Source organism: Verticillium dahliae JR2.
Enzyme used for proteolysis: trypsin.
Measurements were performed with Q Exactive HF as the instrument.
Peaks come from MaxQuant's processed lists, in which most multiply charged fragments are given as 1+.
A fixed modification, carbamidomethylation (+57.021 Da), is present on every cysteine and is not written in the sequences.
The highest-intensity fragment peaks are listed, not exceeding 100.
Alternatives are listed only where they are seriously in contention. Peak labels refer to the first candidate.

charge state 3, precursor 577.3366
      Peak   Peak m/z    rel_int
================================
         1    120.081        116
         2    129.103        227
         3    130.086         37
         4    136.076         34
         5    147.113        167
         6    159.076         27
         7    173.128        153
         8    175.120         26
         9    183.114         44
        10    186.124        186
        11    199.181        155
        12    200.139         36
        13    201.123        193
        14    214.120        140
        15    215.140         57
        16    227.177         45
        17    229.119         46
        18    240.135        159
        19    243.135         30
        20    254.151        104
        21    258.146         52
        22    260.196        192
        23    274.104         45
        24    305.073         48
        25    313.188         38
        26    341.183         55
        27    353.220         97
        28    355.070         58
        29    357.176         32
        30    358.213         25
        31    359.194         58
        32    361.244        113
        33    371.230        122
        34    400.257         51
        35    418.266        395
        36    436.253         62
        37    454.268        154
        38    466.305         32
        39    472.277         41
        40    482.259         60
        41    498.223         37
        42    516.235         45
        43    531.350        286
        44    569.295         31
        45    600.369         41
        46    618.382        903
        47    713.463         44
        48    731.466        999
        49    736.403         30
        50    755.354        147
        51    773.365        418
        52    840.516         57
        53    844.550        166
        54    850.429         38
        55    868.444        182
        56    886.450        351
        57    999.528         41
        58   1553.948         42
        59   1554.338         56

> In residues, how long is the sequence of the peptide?
It has 16 residues.

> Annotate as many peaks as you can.
y1 147.113, y2 260.196, y3 361.244, y4 418.266, y5 531.350, y6 618.382, y7 731.466, y8 844.550, b2 258.146, b3 371.230, b7 773.365, b8 886.450, b9 999.528, y1-H2O 129.103, y1-NH3 130.086, y4-H2O 400.257, y4-NH3²⁺ 201.123, y6-H2O 600.369, b2-H2O 240.135, b3-H2O 353.220, b4-H2O 482.259, b5-H2O 569.295, b7-H2O 755.354, b8-H2O 868.444, internal SA 159.076, internal LI-CO 199.181, internal TL 215.140, internal LI 227.177, internal DL 229.119, internal IE 243.135, internal SAD 274.104, internal SIGT 359.194

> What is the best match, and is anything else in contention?
EKIESADLILSIGTLK (confidence 0.99)

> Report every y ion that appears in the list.
y1, y2, y3, y4, y5, y6, y7 and y8.

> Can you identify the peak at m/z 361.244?
That peak, m/z 361.244, is y3: the last 3 residues (TLK), charge 1+.